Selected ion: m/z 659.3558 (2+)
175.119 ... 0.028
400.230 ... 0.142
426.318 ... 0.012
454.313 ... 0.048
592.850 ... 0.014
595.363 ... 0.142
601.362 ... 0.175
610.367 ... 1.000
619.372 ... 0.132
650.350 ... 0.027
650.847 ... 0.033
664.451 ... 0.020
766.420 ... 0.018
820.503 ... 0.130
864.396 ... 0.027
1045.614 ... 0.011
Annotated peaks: no assignments
Candidate sequences: unknown

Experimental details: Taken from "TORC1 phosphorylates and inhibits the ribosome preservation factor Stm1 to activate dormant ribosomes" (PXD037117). The study covers Saccharomyces cerevisiae and Homo sapiens. Sample conditions: extract: phosphopeptides (Fe(III)-IMAC enrichment). The mass spectrometer used for acquisition was Orbitrap Fusion Lumos.